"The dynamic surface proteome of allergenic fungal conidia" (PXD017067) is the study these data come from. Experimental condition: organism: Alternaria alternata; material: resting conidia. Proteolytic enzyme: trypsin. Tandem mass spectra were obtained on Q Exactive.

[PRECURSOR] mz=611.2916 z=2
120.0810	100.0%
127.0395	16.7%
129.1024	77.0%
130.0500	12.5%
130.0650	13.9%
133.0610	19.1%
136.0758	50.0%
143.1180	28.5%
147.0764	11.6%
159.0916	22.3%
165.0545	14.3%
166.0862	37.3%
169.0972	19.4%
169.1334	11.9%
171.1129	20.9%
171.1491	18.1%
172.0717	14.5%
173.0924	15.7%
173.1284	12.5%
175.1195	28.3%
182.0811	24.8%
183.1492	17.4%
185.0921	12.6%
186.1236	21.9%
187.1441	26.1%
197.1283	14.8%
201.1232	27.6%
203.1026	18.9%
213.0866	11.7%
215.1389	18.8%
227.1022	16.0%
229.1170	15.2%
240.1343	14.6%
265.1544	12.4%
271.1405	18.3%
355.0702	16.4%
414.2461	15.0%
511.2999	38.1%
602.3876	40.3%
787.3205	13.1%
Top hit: NGVEEGSNVAVF (80%)
Precursor neutral mass: 1220.569 Da
Ion assignments: 166.0862 = y1+, 265.1544 = y2+, 172.0717 = b2+, 271.1405 = b3+, 787.3205 = b8+, 120.0810 = F immonium